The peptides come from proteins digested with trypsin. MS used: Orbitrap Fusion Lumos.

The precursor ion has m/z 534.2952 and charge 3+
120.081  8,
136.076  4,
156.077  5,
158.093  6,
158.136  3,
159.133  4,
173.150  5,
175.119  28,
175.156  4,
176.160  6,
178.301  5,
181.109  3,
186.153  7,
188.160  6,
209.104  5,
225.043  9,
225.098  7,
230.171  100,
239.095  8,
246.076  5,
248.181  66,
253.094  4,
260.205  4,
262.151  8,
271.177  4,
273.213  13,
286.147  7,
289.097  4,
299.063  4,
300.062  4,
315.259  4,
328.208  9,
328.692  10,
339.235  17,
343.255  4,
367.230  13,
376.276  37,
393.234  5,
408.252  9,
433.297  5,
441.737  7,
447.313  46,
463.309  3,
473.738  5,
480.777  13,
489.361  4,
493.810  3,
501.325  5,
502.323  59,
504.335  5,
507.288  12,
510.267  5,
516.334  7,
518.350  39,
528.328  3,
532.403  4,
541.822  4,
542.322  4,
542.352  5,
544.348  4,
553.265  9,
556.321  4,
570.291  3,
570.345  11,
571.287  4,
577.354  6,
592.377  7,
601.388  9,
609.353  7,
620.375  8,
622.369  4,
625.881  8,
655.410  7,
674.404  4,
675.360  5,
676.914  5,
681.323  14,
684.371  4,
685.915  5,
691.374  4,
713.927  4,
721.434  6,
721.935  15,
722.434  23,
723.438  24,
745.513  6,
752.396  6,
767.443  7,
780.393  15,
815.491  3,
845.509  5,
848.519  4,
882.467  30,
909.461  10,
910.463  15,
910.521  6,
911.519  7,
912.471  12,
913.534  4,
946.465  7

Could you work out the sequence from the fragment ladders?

At charge 3+, a precursor m/z of 534.2952 gives a neutral mass of 1599.864 Da.

y series | from C-terminus | start H2O + H+ (19.018):
y1 376.276: +357.258 = K(+229.16)
y2 447.313: +71.037 = A
y3 518.350: +71.037 = A
y4 655.410: +137.060 = H
From: last y ion; to: whole peptide (MH+); difference: 945.46 = residues not identified by this step

b ladder (N-terminus first), start = proton (1.007):
b1 367.230: +366.223 = H with the terminal +229.16
b3 571.287: +204.057 = a gap consistent with G + M(+15.99)
b4 684.371: +113.084 = L/I
b6 946.465: +262.094 = a gap consistent with D + F, or M + M

Result: [TMT6plex]-H[204.057]L[262.094]HAAK[TMT6plex], incomplete where a mass is shown. L is written for L/I.

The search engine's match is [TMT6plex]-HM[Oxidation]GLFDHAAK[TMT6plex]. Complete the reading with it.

Gap 204.057 -> M[Oxidation]G (204.057)
Gap 262.094 -> FD (262.095)
Calculated mass 1599.860 Da; observed 1599.864 Da.

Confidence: 99%
Marked peaks:
120.081 → F immonium
230.171 → cleaved tag
286.147 → b3++
328.208 → y4++
339.235 → a1
367.230 → b1
376.276 → y1
447.313 → y2
473.738 → b6++
501.325 → y3-NH3
507.288 → y7-NH3++
518.350 → y3
571.287 → b3
620.375 → b4-CH4SO
655.410 → y4
684.371 → b4
767.443 → b5-CH4SO
882.467 → b6-CH4SO
946.465 → b6